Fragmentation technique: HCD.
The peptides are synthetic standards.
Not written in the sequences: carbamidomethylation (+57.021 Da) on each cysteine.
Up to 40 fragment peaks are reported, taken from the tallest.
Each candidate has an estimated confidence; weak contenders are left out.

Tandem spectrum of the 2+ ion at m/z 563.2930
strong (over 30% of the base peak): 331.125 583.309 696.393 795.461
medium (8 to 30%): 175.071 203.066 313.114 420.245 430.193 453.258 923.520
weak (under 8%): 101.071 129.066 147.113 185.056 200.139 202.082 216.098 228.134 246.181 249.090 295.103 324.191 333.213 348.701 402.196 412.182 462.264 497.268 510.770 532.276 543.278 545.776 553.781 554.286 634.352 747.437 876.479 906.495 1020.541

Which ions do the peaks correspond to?
y1 +K 147.11, y2 +V 246.18, y3 +S 333.21, y4 +S 420.25, y5 +Y 583.31, y6 +I 696.39, y6++ 348.70, y7 +V 795.46, y8 +Q 923.52, y8++ 462.26, b2 +DS 203.07, b3 +Q 331.13, b4 +V 430.19, b5 +I 543.28, y8-NH3 906.50, y8-H2O++ 453.26, y9-NH3++ 497.27, b2-H2O 185.06, b3-H2O 313.11, b4-H2O 412.18, a2 175.07, a4 402.20, precursor-H2O++ 554.29, int QV-CO 200.14, int SQ 216.10, int QV 228.13, Q immonium 101.07

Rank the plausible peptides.
DSQVIYSSVK
Match confidence: secure, 99%